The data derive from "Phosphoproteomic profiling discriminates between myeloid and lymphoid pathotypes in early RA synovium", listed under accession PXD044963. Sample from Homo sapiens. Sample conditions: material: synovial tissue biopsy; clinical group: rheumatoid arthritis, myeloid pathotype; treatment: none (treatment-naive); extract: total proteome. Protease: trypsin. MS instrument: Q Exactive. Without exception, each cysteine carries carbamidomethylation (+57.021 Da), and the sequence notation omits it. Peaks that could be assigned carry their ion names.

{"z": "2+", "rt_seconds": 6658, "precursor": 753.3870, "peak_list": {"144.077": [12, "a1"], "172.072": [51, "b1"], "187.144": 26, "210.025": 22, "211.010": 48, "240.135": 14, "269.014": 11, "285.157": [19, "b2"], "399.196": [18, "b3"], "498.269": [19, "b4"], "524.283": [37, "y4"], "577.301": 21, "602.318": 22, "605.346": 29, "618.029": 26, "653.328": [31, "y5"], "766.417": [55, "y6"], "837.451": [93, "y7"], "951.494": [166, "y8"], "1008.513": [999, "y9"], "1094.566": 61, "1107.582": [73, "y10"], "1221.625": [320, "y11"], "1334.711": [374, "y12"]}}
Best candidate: (+43.01)-QINVGNALEYVSR (confidence 85%)
Elemental formula: C64H104N20O22
Explained intensity: 89%
Backbone bonds with an ion: 9 of 12
Measured neutral mass: 1504.759 Da
Residues the ladder does not order: Y10-R13